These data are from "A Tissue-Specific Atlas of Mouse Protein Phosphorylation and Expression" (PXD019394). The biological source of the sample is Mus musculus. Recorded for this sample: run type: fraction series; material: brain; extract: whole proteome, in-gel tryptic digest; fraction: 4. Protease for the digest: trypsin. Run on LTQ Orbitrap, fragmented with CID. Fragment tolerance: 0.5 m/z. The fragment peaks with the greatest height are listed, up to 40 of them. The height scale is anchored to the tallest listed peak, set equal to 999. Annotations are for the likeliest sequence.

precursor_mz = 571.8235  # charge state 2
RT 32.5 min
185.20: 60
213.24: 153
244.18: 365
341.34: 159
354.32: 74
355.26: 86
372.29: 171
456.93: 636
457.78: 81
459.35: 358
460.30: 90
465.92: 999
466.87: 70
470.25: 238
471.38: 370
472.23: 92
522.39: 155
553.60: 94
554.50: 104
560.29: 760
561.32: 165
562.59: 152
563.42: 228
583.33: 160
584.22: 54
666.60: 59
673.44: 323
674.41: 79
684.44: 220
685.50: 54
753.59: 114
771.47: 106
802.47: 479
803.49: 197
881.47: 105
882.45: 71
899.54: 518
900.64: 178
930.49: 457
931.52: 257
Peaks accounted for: 244.18 y2; 372.29 y3; 459.35 y4; 771.47 b7; 899.54 b8; 354.32 y3-18; 355.26 y3-17; 666.60 y6-18; 881.47 b8-18; 684.44 b6 or y6; 460.30 y4 isotope; 900.64 b8 isotope
Proposed peptides:
1. LSEEPKSKPK (99%)
Chemical formula: C50H87N13O17; Monoisotopic mass: 1141.6343 Da; Mass error: -1.6 ppm; Source protein: FERM domain-containing protein 7 (Frmd7, A2AD83); Protein positions: 280-289; Organism: Mus musculus; Stretches of unproven order: L1-K6, P9-K10